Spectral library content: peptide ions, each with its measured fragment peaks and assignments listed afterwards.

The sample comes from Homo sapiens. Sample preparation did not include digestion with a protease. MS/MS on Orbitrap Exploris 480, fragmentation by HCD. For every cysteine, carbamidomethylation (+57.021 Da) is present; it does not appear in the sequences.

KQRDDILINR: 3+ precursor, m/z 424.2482
112.076, 4
112.087, 5 R-17 immonium
113.108, 5
115.086, 4
129.102, 26
132.066, 4
141.102, 3
147.101, 4
158.079, 5
158.093, 4 y(1)-17
173.128, 6
175.119, 33 y(1)
199.180, 7 internal IL-28
204.124, 4
220.142, 5
227.176, 5 internal IL
255.110, 5
256.135, 20 b(4)-17(2+)
258.168, 3 y(4)(2+)
264.648, 5 b(4)(2+)
272.135, 20 y(2)-17
277.657, 4
289.161, 32 y(2)
305.135, 5
313.649, 99 b(5)-17(2+)
322.162, 49 b(5)(2+)
356.194, 10
364.707, 13
370.191, 8 b(6)-17(2+)
378.704, 14 b(6)(2+)
385.219, 8 y(3)-17
400.193, 4 internal QRD
402.246, 95 y(3)
406.237, 13
412.738, 4
412.893, 5
414.778, 7
415.282, 12
415.775, 8
418.569, 32 precursor-17(3+)
421.248, 14
426.733, 4 b(7)-17(2+)
435.247, 6 b(7)(2+)
498.202, 4
498.297, 4
507.789, 12 y(8)(2+)
515.223, 29 internal QRDD
515.331, 79 y(4)
554.297, 6
562.812, 14 y(9)-18(2+)
563.307, 23 y(9)-17(2+)
571.818, 100 y(9)(2+)
576.810, 7
577.302, 7
626.290, 29 b(5)-17
628.415, 32 y(5)
643.315, 26 b(5)
739.375, 18 b(6)-17
741.392, 6
743.441, 10 y(6)
756.402, 15 b(6)
852.459, 5 b(7)-17
858.464, 5 y(7)
869.481, 6 b(7)
Certainty: very strong